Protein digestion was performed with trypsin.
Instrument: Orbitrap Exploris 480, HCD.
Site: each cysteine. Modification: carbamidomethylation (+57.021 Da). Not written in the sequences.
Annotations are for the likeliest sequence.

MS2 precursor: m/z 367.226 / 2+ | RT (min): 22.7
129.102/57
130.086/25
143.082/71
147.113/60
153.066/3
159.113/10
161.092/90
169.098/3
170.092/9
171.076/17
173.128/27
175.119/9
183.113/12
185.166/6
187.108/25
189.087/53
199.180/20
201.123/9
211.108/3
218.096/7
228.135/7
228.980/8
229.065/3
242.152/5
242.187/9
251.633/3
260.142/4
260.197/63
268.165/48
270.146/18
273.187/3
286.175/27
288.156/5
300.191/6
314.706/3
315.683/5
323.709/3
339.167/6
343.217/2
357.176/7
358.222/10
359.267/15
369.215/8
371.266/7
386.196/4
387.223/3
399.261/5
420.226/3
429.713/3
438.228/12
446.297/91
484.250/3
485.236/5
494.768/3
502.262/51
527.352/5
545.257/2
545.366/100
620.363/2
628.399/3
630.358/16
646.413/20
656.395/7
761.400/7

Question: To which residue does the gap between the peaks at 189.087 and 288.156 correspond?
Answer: The separation is 99.069, consistent with valine (V) at residue mass 99.068.

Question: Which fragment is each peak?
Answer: 129.10 = y1-H2O+, 130.09 = y1-NH3+, 147.11 = y1+, 159.11 = internal VS-CO, 161.09 = a2+, 169.10 = internal VS-H2O, 171.08 = b2-H2O+, 173.13 = internal TV-CO, 183.11 = internal TV-H2O, 187.11 = internal VS, 189.09 = b2+, 201.12 = internal TV, 242.19 = y2-H2O+, 260.20 = y2+, 268.17 = internal VSV-H2O, 270.15 = b3-H2O+, 273.19 = y5++, 286.18 = internal VSV, 288.16 = b3+, 300.19 = internal SVI, 314.71 = y6-H2O++, 323.71 = y6++, 357.18 = b4-H2O+, 358.22 = precursor-H2O++, 359.27 = y3+, 387.22 = internal TVSV, 399.26 = internal VSVI, 446.30 = y4+, 527.35 = y5-H2O+, 545.37 = y5+, 628.40 = y6-H2O+, 646.41 = y6+

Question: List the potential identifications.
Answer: STVSVIK
Match confidence: firm, 99%